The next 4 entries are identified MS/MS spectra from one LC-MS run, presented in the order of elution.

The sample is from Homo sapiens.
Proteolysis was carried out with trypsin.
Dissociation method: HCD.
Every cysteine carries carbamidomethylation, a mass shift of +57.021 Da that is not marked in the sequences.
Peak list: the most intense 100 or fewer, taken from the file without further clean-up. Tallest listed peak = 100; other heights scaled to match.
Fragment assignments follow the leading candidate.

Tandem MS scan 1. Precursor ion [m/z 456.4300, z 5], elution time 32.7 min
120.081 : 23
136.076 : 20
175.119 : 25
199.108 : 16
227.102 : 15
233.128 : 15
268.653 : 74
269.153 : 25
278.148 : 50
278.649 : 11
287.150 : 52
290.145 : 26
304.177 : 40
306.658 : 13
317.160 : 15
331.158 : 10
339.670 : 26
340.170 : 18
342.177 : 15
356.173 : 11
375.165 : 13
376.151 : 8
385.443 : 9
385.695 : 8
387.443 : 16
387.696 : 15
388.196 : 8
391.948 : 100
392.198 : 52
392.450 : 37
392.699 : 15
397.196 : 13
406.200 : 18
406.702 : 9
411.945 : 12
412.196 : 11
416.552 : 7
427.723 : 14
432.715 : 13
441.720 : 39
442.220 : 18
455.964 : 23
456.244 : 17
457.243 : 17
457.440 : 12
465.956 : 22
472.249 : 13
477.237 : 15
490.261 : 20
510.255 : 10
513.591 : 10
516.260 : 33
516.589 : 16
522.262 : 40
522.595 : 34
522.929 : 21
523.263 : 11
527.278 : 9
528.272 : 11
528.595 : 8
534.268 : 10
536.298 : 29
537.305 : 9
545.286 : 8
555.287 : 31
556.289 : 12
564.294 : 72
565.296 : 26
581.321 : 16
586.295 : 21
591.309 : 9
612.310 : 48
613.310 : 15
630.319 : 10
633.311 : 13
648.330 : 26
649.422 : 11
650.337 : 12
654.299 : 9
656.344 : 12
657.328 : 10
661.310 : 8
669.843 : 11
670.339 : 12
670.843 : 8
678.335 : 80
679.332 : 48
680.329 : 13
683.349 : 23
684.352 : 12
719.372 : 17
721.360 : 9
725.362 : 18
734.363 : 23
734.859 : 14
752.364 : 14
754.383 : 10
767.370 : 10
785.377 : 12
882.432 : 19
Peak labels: 175.119 is y1 +R; 290.145 is y2 +D; 490.261 is y4 +SL; 591.309 is y5 +T; 648.330 is y6 +G; 719.372 is y7 +A; 545.286 is y11++; 534.268 is y15+++; 304.177 is b2 +FR; 564.294 is b4 +PY; 678.335 is b5 +N; 339.670 is b5++; 397.196 is b9+++; 472.249 is y4-H2O; 630.319 is y6-H2O; 287.150 is b2-NH3; 661.310 is b5-NH3; 331.158 is b5-NH3++; 536.298 is a4; 650.337 is a5; 375.165 is int. PYN; 120.081 is imm(F); 136.076 is imm(Y); 340.170 is b5++ isotope; 537.305 is a4 isotope; 565.296 is b4 isotope; 679.332 is b5 isotope; 680.329 is b5 2nd isotope
Assignment: FRPYNPEERPTTAAGTSLDR
Assignment confidence: 0.99
Modified residues: none
Elemental formula: C98H152N30O33
Mass error: -0.1 ppm
Bond coverage: 10 of 19

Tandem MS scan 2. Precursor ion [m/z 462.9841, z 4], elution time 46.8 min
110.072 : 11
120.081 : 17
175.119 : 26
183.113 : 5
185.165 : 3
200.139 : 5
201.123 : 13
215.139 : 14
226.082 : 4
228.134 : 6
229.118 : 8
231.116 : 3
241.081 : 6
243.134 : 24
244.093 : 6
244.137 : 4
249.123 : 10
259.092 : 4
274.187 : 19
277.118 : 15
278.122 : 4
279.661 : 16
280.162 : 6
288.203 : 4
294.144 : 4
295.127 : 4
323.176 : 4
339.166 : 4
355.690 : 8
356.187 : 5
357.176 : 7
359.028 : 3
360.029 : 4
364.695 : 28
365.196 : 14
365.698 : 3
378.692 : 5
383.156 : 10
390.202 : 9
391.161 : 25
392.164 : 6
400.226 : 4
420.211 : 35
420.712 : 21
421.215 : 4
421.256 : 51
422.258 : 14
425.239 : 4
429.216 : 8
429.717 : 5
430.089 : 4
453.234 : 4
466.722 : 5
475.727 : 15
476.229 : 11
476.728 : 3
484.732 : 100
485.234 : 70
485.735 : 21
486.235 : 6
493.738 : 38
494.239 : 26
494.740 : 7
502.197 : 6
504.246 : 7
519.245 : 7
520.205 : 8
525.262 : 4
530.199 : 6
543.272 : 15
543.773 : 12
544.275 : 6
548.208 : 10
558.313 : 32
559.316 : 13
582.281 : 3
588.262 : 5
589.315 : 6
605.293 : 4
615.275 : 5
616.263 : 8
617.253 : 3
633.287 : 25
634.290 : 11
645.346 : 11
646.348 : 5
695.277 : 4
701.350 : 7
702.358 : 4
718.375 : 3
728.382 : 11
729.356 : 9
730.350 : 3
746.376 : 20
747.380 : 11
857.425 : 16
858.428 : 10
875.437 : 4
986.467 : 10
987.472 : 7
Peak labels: 175.119 is y1 +R; 274.187 is y2 +V; 421.256 is y3 +F; 558.313 is y4 +H; 279.661 is y4++; 645.346 is y5 +S; 323.176 is y5++; 875.437 is y7 +ET; 243.134 is b2 +LE; 390.202 is b3 +F; 519.245 is b4 +E; 633.287 is b5 +N; 746.376 is b6 +L; 728.382 is y6-H2O; 364.695 is y6-H2O++; 857.425 is y7-H2O; 429.216 is y7-H2O++; 986.467 is y8-H2O; 493.738 is y8-H2O++; 543.272 is y9-H2O++; 615.275 is b5-H2O; 616.263 is b5-NH3; 215.139 is a2; 605.293 is a5; 718.375 is a6; 200.139 is int. NL-CO; 201.123 is int. VE-CO; 226.082 is int. EN-H2O; 228.134 is int. NL; 229.118 is int. VE; 241.081 is int. EE-H2O; 244.093 is int. EN; 249.123 is int. EF-CO; 259.092 is int. EE; 277.118 is int. EF; 339.166 is int. ENL-H2O; 357.176 is int. ENL; 391.161 is int. FEN; 504.246 is int. FENL; 520.205 is int. EFEN; 110.072 is imm(H); 120.081 is imm(F); 244.137 is b2 isotope; 278.122 is int. EF isotope; 280.162 is y4++ isotope; 365.196 is y6-H2O++ isotope; 365.698 is y6-H2O++ 2nd isotope; 392.164 is int. FEN isotope; 422.258 is y3 isotope; 429.717 is y7-H2O++ isotope; 494.239 is y8-H2O++ isotope; 494.740 is y8-H2O++ 2nd isotope; 543.773 is y9-H2O++ isotope; 544.275 is y9-H2O++ 2nd isotope; 559.316 is y4 isotope; 634.290 is b5 isotope; 646.348 is y5 isotope; 747.380 is b6 isotope; 858.428 is y7-H2O isotope; 987.472 is y8-H2O isotope
Assignment: LEFENLVEETSHFVR
Assignment confidence: 0.99
Modified residues: none
Elemental formula: C83H125N21O27
Mass error: +1.0 ppm
Bond coverage: 11 of 14

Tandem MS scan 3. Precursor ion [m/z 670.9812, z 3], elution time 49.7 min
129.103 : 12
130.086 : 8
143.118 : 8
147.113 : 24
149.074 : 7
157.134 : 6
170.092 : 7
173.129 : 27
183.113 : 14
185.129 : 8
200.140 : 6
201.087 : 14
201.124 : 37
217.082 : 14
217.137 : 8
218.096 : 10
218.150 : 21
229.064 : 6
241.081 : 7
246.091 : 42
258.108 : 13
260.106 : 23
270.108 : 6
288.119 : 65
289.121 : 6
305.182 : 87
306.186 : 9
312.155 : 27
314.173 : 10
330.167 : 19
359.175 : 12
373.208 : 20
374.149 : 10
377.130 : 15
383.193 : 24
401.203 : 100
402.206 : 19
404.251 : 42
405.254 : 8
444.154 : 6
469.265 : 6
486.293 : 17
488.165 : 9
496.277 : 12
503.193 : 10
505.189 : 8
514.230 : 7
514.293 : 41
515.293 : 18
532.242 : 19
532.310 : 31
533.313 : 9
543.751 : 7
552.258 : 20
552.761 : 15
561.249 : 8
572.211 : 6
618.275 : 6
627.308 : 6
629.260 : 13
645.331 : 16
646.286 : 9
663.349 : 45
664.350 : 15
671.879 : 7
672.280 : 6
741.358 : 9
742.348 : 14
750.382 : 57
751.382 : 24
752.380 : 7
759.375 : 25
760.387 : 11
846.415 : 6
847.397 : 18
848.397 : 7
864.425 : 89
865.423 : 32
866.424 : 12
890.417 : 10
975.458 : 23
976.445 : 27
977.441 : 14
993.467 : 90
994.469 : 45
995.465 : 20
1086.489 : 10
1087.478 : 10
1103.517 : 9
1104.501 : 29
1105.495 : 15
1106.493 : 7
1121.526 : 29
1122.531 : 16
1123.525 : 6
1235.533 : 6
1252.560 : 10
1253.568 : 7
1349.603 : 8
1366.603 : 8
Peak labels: 147.113 is y1 +K; 218.150 is y2 +A; 305.182 is y3 +S; 404.251 is y4 +V; 532.310 is y5 +Q; 663.349 is y6 +M; 750.382 is y7 +S; 864.425 is y8 +N; 993.467 is y9 +E; 1121.526 is y10 +Q; 1252.560 is y11 +M; 1366.603 is y12 +N; 201.124 is b2 +IS; 330.167 is b3 +E; 401.203 is b4 +A; 645.331 is b6 +IM; 759.375 is b7 +N; 890.417 is b8 +M; 129.103 is y1-H2O; 130.086 is y1-NH3; 200.140 is y2-H2O; 846.415 is y8-H2O; 847.397 is y8-NH3; 975.458 is y9-H2O; 976.445 is y9-NH3; 1103.517 is y10-H2O; 1104.501 is y10-NH3; 552.258 is y10-H2O++; 1235.533 is y11-NH3; 618.275 is y11-NH3++; 183.113 is b2-H2O; 312.155 is b3-H2O; 383.193 is b4-H2O; 496.277 is b5-H2O; 741.358 is b7-H2O; 742.348 is b7-NH3; 173.129 is a2; 373.208 is a4; 157.134 is int. AI-CO; 185.129 is int. AI; 201.087 is int. EA; 217.082 is int. SE; 218.096 is int. MN-CO; 246.091 is int. MN; 258.108 is int. QE; 260.106 is int. MQ; 270.108 is int. SEA-H2O; 288.119 is int. SEA; 314.173 is int. EAI; 359.175 is int. IMN; 374.149 is int. NMQ; 377.130 is int. MNM; 503.193 is int. NMQE; 505.189 is int. MNMQ; 289.121 is int. SEA isotope; 306.186 is y3 isotope; 402.206 is b4 isotope; 405.254 is y4 isotope; 533.313 is y5 isotope; 552.761 is y10-H2O++ isotope; 664.350 is y6 isotope; 751.382 is y7 isotope; 752.380 is y7 2nd isotope; 848.397 is y8-NH3 isotope; 865.423 is y8 isotope; 866.424 is y8 2nd isotope; 977.441 is y9-NH3 isotope; 994.469 is y9 isotope; 995.465 is y9 2nd isotope; 1105.495 is y10-NH3 isotope; 1106.493 is y10-NH3 2nd isotope; 1122.531 is y10 isotope; 1123.525 is y10 2nd isotope; 1253.568 is y11 isotope
Assignment: ISEAIMNMQENSMQVSAK
Assignment confidence: 0.99
Modified residues: none
Elemental formula: C81H139N23O30S3
Mass error: -0.1 ppm
Bond coverage: 15 of 17

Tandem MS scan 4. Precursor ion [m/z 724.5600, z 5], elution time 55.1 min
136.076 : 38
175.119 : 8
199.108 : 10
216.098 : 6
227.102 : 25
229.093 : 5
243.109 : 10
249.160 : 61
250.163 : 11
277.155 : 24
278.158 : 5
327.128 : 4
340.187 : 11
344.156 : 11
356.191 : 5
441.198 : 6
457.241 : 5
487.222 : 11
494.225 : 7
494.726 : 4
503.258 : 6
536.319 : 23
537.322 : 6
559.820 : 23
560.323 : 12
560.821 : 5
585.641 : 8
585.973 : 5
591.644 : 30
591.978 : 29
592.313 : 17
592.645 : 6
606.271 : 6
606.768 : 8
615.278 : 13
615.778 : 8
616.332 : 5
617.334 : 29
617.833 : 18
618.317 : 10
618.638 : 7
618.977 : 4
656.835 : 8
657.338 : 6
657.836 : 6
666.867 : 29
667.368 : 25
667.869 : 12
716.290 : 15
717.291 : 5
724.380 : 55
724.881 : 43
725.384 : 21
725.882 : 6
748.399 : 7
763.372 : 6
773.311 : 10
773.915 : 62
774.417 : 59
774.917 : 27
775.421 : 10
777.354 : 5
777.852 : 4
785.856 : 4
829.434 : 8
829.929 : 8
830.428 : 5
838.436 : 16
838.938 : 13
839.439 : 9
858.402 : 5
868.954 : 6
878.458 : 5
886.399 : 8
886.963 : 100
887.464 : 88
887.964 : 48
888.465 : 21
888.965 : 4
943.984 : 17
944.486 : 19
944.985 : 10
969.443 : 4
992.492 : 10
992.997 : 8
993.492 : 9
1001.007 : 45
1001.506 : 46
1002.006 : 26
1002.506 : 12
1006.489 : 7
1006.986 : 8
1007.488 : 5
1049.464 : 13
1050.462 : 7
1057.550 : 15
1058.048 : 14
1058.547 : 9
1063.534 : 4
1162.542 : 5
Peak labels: 175.119 is y1 +R; 536.319 is y4 +TFI; 748.399 is y6 +PD; 559.820 is y9++ +ITR; 617.334 is y10++ +D; 666.867 is y11++ +V; 773.915 is y13++ +VD; 838.436 is y14++ +E; 886.963 is y15++ +P; 591.644 is y15+++; 943.984 is y16++ +N; 1001.007 is y17++ +N; 1057.550 is y18++ +I; 277.155 is b2 +YL; 616.332 is b5 +PEI; 763.372 is b6 +M[+15.9949]; 1049.464 is b9 +NDG; 1162.542 is b10 +L; 829.434 is y14-H2O++; 878.458 is y15-NH3++; 992.492 is y17-NH3++; 249.160 is a2; 199.108 is int. PE-CO; 216.098 is int. TN; 227.102 is int. PE; 229.093 is int. NN; 243.109 is int. NQ; 340.187 is int. LPE; 344.156 is int. TNQ; 356.191 is int. NQI; 441.198 is int. PEVD; 457.241 is int. LTNQ; 487.222 is int. PEIM[+15.9949]; 716.290 is int. PEIM[+15.9949]ND; 136.076 is imm(Y); 250.163 is a2 isotope; 278.158 is b2 isotope; 537.322 is y4 isotope; 560.323 is y9++ isotope; 560.821 is y9++ 2nd isotope; 591.978 is y15+++ isotope; 592.313 is y15+++ 2nd isotope; 592.645 is y15+++ 3rd isotope; 617.833 is y10++ isotope; 667.368 is y11++ isotope; 667.869 is y11++ 2nd isotope; 717.291 is int. PEIM[+15.9949]ND isotope; 774.417 is y13++ isotope; 774.917 is y13++ 2nd isotope; 775.421 is y13++ 3rd isotope; 829.929 is y14-H2O++ isotope; 830.428 is y14-H2O++ 2nd isotope; 838.938 is y14++ isotope; 839.439 is y14++ 2nd isotope; 887.464 is y15++ isotope; 887.964 is y15++ 2nd isotope; 888.465 is y15++ 3rd isotope; 944.486 is y16++ isotope; 944.985 is y16++ 2nd isotope; 992.997 is y17-NH3++ isotope; 993.492 is y17-NH3++ 2nd isotope; 1001.506 is y17++ isotope; 1002.006 is y17++ 2nd isotope; 1002.506 is y17++ 3rd isotope; 1050.462 is b9 isotope; 1058.048 is y18++ isotope; 1058.547 is y18++ 2nd isotope
Assignment: YLPEIM[+15.9949]NDGLTNQINNPEVDVDITRPDTFIR
Assignment confidence: 0.99
Modified residues: oxidation on M6
Elemental formula: C157H248N42O54S
Mass error: -1.0 ppm
Bond coverage: 17 of 30